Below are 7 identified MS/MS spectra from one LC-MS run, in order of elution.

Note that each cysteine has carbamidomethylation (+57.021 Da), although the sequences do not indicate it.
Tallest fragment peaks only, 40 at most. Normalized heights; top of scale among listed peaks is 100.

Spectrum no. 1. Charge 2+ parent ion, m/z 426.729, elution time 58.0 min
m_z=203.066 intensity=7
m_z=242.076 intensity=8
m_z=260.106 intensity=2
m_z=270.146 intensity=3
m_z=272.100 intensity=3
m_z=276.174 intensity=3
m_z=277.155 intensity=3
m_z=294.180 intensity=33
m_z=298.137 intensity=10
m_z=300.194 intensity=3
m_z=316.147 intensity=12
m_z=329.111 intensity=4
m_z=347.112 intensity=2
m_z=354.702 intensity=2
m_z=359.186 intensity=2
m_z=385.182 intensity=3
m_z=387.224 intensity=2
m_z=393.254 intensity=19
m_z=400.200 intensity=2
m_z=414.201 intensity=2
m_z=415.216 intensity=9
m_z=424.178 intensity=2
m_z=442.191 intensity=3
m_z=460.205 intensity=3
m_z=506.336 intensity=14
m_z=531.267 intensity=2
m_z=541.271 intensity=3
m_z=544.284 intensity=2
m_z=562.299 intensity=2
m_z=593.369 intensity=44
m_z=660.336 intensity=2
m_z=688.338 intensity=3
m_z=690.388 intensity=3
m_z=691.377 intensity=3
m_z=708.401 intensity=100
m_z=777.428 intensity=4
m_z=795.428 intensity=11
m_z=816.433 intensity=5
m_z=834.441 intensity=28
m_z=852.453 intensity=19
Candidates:
#1 GSDSLVFK - 99%
Fragment annotation:
m_z=203.066 intensity=7 label=internal-SD
m_z=242.076 intensity=8 label=b3-18
m_z=260.106 intensity=2 label=none
m_z=270.146 intensity=3 label=none
m_z=272.100 intensity=3 label=none
m_z=276.174 intensity=3 label=y2-18
m_z=277.155 intensity=3 label=y2-17
m_z=294.180 intensity=33 label=y2
m_z=298.137 intensity=10 label=none
m_z=300.194 intensity=3 label=internal-SLV
m_z=316.147 intensity=12 label=none
m_z=329.111 intensity=4 label=b4-18
m_z=347.112 intensity=2 label=none
m_z=354.702 intensity=2 label=y6^2
m_z=359.186 intensity=2 label=none
m_z=385.182 intensity=3 label=none
m_z=387.224 intensity=2 label=none
m_z=393.254 intensity=19 label=y3
m_z=400.200 intensity=2 label=none
m_z=414.201 intensity=2 label=none
m_z=415.216 intensity=9 label=none
m_z=424.178 intensity=2 label=none
m_z=442.191 intensity=3 label=b5-18
m_z=460.205 intensity=3 label=b5
m_z=506.336 intensity=14 label=y4
m_z=531.267 intensity=2 label=none
m_z=541.271 intensity=3 label=none
m_z=544.284 intensity=2 label=none
m_z=562.299 intensity=2 label=none
m_z=593.369 intensity=44 label=y5
m_z=660.336 intensity=2 label=none
m_z=688.338 intensity=3 label=b7-18
m_z=690.388 intensity=3 label=y6-18
m_z=691.377 intensity=3 label=y6-17
m_z=708.401 intensity=100 label=y6
m_z=777.428 intensity=4 label=none
m_z=795.428 intensity=11 label=y7
m_z=816.433 intensity=5 label=none
m_z=834.441 intensity=28 label=none
m_z=852.453 intensity=19 label=p

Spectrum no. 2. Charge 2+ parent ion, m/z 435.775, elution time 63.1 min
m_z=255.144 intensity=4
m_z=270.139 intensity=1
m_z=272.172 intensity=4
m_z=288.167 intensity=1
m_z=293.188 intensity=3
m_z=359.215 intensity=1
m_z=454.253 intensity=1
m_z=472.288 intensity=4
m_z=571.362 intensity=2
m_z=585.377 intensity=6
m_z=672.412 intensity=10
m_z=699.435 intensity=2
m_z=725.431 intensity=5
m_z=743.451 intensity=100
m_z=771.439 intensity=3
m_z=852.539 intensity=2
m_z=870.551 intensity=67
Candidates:
#1 ALTIVTPR - 90%
Fragment annotation:
m_z=255.144 intensity=4 label=y2-17
m_z=270.139 intensity=1 label=none
m_z=272.172 intensity=4 label=y2
m_z=288.167 intensity=1 label=none
m_z=293.188 intensity=3 label=y5^2
m_z=359.215 intensity=1 label=none
m_z=454.253 intensity=1 label=none
m_z=472.288 intensity=4 label=y4
m_z=571.362 intensity=2 label=none
m_z=585.377 intensity=6 label=y5
m_z=672.412 intensity=10 label=none
m_z=699.435 intensity=2 label=none
m_z=725.431 intensity=5 label=none
m_z=743.451 intensity=100 label=none
m_z=771.439 intensity=3 label=none
m_z=852.539 intensity=2 label=none
m_z=870.551 intensity=67 label=none

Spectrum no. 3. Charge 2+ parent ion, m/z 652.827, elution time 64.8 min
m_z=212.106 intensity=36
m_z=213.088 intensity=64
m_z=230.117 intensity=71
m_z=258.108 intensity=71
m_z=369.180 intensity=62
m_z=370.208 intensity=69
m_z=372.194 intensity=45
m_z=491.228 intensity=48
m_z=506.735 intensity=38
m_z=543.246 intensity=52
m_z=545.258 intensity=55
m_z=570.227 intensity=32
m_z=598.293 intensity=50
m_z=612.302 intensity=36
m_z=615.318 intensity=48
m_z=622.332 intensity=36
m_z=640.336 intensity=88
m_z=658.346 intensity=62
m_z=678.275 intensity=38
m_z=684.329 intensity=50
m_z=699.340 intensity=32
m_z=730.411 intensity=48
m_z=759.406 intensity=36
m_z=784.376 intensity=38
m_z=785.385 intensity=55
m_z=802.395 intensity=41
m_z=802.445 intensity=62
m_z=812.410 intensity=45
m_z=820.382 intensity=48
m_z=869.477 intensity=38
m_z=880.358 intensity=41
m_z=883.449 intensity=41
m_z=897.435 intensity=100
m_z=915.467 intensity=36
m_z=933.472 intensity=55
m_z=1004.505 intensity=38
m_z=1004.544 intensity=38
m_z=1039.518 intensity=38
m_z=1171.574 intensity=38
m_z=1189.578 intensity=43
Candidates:
#1 SSTPTSTSAIAANP - 90%
Fragment annotation:
m_z=212.106 intensity=36 label=y2-18
m_z=213.088 intensity=64 label=y2-17
m_z=230.117 intensity=71 label=y2
m_z=258.108 intensity=71 label=none
m_z=369.180 intensity=62 label=none
m_z=370.208 intensity=69 label=none
m_z=372.194 intensity=45 label=y4
m_z=491.228 intensity=48 label=none
m_z=506.735 intensity=38 label=none
m_z=543.246 intensity=52 label=b6-18
m_z=545.258 intensity=55 label=none
m_z=570.227 intensity=32 label=none
m_z=598.293 intensity=50 label=none
m_z=612.302 intensity=36 label=none
m_z=615.318 intensity=48 label=none
m_z=622.332 intensity=36 label=none
m_z=640.336 intensity=88 label=none
m_z=658.346 intensity=62 label=none
m_z=678.275 intensity=38 label=none
m_z=684.329 intensity=50 label=none
m_z=699.340 intensity=32 label=none
m_z=730.411 intensity=48 label=none
m_z=759.406 intensity=36 label=none
m_z=784.376 intensity=38 label=none
m_z=785.385 intensity=55 label=none
m_z=802.395 intensity=41 label=none
m_z=802.445 intensity=62 label=none
m_z=812.410 intensity=45 label=none
m_z=820.382 intensity=48 label=b9
m_z=869.477 intensity=38 label=none
m_z=880.358 intensity=41 label=none
m_z=883.449 intensity=41 label=none
m_z=897.435 intensity=100 label=none
m_z=915.467 intensity=36 label=none
m_z=933.472 intensity=55 label=b10
m_z=1004.505 intensity=38 label=b11
m_z=1004.544 intensity=38 label=none
m_z=1039.518 intensity=38 label=none
m_z=1171.574 intensity=38 label=b13-18
m_z=1189.578 intensity=43 label=b13

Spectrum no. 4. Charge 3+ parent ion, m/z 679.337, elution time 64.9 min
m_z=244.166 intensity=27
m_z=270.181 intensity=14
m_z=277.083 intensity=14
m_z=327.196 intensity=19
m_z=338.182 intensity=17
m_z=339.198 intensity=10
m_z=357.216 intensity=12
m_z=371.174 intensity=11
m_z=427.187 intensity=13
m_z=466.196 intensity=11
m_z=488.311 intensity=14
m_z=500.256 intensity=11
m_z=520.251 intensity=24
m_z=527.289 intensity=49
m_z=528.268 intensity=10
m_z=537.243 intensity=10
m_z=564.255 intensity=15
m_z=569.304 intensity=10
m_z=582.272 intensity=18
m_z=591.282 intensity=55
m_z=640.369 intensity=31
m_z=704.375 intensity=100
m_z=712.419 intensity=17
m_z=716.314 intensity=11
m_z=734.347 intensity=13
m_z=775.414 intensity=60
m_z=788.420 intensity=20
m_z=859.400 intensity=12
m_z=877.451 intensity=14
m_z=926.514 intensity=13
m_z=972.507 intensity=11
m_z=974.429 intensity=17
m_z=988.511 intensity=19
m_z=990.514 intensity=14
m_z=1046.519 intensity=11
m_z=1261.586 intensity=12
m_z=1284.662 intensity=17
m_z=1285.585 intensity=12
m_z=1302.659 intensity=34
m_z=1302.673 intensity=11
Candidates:
#1 VAVSTEM[Oxidation]PSQNTALAEM[Oxidation]PK - 90%
Fragment annotation:
m_z=244.166 intensity=27 label=y2
m_z=270.181 intensity=14 label=b3
m_z=277.083 intensity=14 label=none
m_z=327.196 intensity=19 label=none
m_z=338.182 intensity=17 label=none
m_z=339.198 intensity=10 label=b4-18
m_z=357.216 intensity=12 label=b4
m_z=371.174 intensity=11 label=none
m_z=427.187 intensity=13 label=none
m_z=466.196 intensity=11 label=none
m_z=488.311 intensity=14 label=none
m_z=500.256 intensity=11 label=none
m_z=520.251 intensity=24 label=y4
m_z=527.289 intensity=49 label=y5-64
m_z=528.268 intensity=10 label=none
m_z=537.243 intensity=10 label=none
m_z=564.255 intensity=15 label=none
m_z=569.304 intensity=10 label=b6-18
m_z=582.272 intensity=18 label=none
m_z=591.282 intensity=55 label=y5
m_z=640.369 intensity=31 label=y6-64
m_z=704.375 intensity=100 label=y6
m_z=712.419 intensity=17 label=none
m_z=716.314 intensity=11 label=none
m_z=734.347 intensity=13 label=b7
m_z=775.414 intensity=60 label=y7
m_z=788.420 intensity=20 label=none
m_z=859.400 intensity=12 label=none
m_z=877.451 intensity=14 label=none
m_z=926.514 intensity=13 label=none
m_z=972.507 intensity=11 label=y9-18
m_z=974.429 intensity=17 label=none
m_z=988.511 intensity=19 label=none
m_z=990.514 intensity=14 label=y9
m_z=1046.519 intensity=11 label=none
m_z=1261.586 intensity=12 label=b12
m_z=1284.662 intensity=17 label=y12-18
m_z=1285.585 intensity=12 label=none
m_z=1302.659 intensity=34 label=y12
m_z=1302.673 intensity=11 label=none

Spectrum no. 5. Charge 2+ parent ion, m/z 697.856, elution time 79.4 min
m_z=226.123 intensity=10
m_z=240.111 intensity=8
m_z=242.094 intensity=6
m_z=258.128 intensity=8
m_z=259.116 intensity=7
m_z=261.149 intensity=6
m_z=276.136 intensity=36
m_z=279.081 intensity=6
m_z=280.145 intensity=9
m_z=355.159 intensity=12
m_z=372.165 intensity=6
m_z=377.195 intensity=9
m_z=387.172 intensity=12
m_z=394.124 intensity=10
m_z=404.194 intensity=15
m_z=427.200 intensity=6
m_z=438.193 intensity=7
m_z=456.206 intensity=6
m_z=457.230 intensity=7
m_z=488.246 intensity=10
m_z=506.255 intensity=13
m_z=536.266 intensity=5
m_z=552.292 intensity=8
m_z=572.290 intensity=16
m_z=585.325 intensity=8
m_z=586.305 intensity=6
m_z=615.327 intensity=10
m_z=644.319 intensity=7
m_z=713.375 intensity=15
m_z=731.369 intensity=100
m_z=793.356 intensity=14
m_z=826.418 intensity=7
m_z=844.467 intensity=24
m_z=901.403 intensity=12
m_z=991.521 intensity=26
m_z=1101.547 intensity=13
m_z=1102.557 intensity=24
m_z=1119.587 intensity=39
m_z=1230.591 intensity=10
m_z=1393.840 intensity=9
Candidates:
#1 FQQFLPQETEK - 90%
Fragment annotation:
m_z=226.123 intensity=10 label=internal-PQ
m_z=240.111 intensity=8 label=none
m_z=242.094 intensity=6 label=none
m_z=258.128 intensity=8 label=b2-18
m_z=259.116 intensity=7 label=b2-17
m_z=261.149 intensity=6 label=none
m_z=276.136 intensity=36 label=b2
m_z=279.081 intensity=6 label=none
m_z=280.145 intensity=9 label=none
m_z=355.159 intensity=12 label=none
m_z=372.165 intensity=6 label=none
m_z=377.195 intensity=9 label=none
m_z=387.172 intensity=12 label=b3-17
m_z=394.124 intensity=10 label=none
m_z=404.194 intensity=15 label=b3
m_z=427.200 intensity=6 label=none
m_z=438.193 intensity=7 label=none
m_z=456.206 intensity=6 label=none
m_z=457.230 intensity=7 label=none
m_z=488.246 intensity=10 label=y4-18
m_z=506.255 intensity=13 label=y4
m_z=536.266 intensity=5 label=none
m_z=552.292 intensity=8 label=none
m_z=572.290 intensity=16 label=none
m_z=585.325 intensity=8 label=none
m_z=586.305 intensity=6 label=none
m_z=615.327 intensity=10 label=y10-18^2
m_z=644.319 intensity=7 label=none
m_z=713.375 intensity=15 label=none
m_z=731.369 intensity=100 label=y6
m_z=793.356 intensity=14 label=none
m_z=826.418 intensity=7 label=none
m_z=844.467 intensity=24 label=y7
m_z=901.403 intensity=12 label=none
m_z=991.521 intensity=26 label=y8
m_z=1101.547 intensity=13 label=b9-18
m_z=1102.557 intensity=24 label=y9-17
m_z=1119.587 intensity=39 label=y9
m_z=1230.591 intensity=10 label=b10-18
m_z=1393.840 intensity=9 label=none

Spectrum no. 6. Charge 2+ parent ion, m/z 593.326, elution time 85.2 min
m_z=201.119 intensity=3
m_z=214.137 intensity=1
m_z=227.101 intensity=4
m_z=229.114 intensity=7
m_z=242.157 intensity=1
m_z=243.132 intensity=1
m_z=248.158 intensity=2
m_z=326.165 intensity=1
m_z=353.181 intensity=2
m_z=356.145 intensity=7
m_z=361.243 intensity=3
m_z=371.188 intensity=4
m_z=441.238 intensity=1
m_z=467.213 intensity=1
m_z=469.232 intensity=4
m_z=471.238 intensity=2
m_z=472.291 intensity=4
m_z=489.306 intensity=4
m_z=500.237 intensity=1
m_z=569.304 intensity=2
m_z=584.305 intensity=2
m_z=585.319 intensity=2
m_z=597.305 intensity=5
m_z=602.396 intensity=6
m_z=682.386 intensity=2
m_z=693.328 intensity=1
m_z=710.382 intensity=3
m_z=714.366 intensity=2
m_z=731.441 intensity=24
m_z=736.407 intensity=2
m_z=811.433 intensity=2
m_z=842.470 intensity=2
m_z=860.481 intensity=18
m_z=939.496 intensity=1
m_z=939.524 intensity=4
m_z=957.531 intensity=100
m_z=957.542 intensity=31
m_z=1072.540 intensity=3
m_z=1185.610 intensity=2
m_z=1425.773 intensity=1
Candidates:
#1 LDPEELQITK - 99%
Fragment annotation:
m_z=201.119 intensity=3 label=none
m_z=214.137 intensity=1 label=none
m_z=227.101 intensity=4 label=internal-PE
m_z=229.114 intensity=7 label=b2
m_z=242.157 intensity=1 label=none
m_z=243.132 intensity=1 label=internal-EL
m_z=248.158 intensity=2 label=y2
m_z=326.165 intensity=1 label=b3
m_z=353.181 intensity=2 label=none
m_z=356.145 intensity=7 label=internal-PEE
m_z=361.243 intensity=3 label=y3
m_z=371.188 intensity=4 label=none
m_z=441.238 intensity=1 label=none
m_z=467.213 intensity=1 label=none
m_z=469.232 intensity=4 label=internal-PEEL
m_z=471.238 intensity=2 label=none
m_z=472.291 intensity=4 label=none
m_z=489.306 intensity=4 label=y4
m_z=500.237 intensity=1 label=internal-EELQ
m_z=569.304 intensity=2 label=none
m_z=584.305 intensity=2 label=none
m_z=585.319 intensity=2 label=none
m_z=597.305 intensity=5 label=none
m_z=602.396 intensity=6 label=y5
m_z=682.386 intensity=2 label=none
m_z=693.328 intensity=1 label=none
m_z=710.382 intensity=3 label=none
m_z=714.366 intensity=2 label=none
m_z=731.441 intensity=24 label=y6
m_z=736.407 intensity=2 label=none
m_z=811.433 intensity=2 label=none
m_z=842.470 intensity=2 label=y7-18
m_z=860.481 intensity=18 label=y7
m_z=939.496 intensity=1 label=none
m_z=939.524 intensity=4 label=y8-18
m_z=957.531 intensity=100 label=y8
m_z=957.542 intensity=31 label=none
m_z=1072.540 intensity=3 label=y9
m_z=1185.610 intensity=2 label=none
m_z=1425.773 intensity=1 label=none

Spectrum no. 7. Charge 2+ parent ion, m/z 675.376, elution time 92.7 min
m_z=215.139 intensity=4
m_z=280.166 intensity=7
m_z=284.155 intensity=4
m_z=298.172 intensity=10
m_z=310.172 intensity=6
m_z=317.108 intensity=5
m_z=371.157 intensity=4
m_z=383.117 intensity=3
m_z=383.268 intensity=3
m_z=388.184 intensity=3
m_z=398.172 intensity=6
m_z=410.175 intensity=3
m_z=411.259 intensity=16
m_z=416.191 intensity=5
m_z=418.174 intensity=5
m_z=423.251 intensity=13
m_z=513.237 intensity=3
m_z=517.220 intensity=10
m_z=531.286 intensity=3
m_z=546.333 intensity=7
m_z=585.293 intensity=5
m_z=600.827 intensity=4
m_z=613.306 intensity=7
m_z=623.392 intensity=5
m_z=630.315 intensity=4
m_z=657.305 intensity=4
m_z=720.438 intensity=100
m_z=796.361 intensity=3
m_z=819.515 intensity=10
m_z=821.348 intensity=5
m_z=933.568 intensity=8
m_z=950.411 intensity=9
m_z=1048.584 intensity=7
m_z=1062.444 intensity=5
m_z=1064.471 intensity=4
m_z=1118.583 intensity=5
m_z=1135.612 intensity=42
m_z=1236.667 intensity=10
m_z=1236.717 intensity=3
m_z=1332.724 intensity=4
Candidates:
#1 ITSDNVPSILYK - 90%
Fragment annotation:
m_z=215.139 intensity=4 label=b2
m_z=280.166 intensity=7 label=none
m_z=284.155 intensity=4 label=b3-18
m_z=298.172 intensity=10 label=none
m_z=310.172 intensity=6 label=y2
m_z=317.108 intensity=5 label=none
m_z=371.157 intensity=4 label=none
m_z=383.117 intensity=3 label=none
m_z=383.268 intensity=3 label=none
m_z=388.184 intensity=3 label=none
m_z=398.172 intensity=6 label=none
m_z=410.175 intensity=3 label=none
m_z=411.259 intensity=16 label=none
m_z=416.191 intensity=5 label=none
m_z=418.174 intensity=5 label=none
m_z=423.251 intensity=13 label=none
m_z=513.237 intensity=3 label=b5-18
m_z=517.220 intensity=10 label=none
m_z=531.286 intensity=3 label=none
m_z=546.333 intensity=7 label=none
m_z=585.293 intensity=5 label=none
m_z=600.827 intensity=4 label=none
m_z=613.306 intensity=7 label=none
m_z=623.392 intensity=5 label=y5
m_z=630.315 intensity=4 label=b6
m_z=657.305 intensity=4 label=none
m_z=720.438 intensity=100 label=y6
m_z=796.361 intensity=3 label=none
m_z=819.515 intensity=10 label=y7
m_z=821.348 intensity=5 label=none
m_z=933.568 intensity=8 label=y8
m_z=950.411 intensity=9 label=none
m_z=1048.584 intensity=7 label=y9
m_z=1062.444 intensity=5 label=none
m_z=1064.471 intensity=4 label=none
m_z=1118.583 intensity=5 label=y10-17
m_z=1135.612 intensity=42 label=y10
m_z=1236.667 intensity=10 label=y11
m_z=1236.717 intensity=3 label=none
m_z=1332.724 intensity=4 label=none

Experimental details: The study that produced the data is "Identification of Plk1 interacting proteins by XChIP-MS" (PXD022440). Material from Xenopus laevis was analysed. The study asks which chromatin-bound and nuclear proteins interact with Polo-like kinase 1 during unperturbed DNA replication in Xenopus egg extracts. Sperm nuclei replicated in extract for 15 or 60 minutes were cross-linked, their chromatin was sheared, and it was immunoprecipitated with anti-Plk1 or pre-immune control serum before shotgun proteomics. Recorded for this sample: material: chromatin immunoprecipitate from sperm nuclei replicated in egg extract; extract: formaldehyde cross-linked chromatin immunoprecipitation, in-gel tryptic digest. The proteins underwent trypsin digestion. The instrument used was TripleTOF 4600.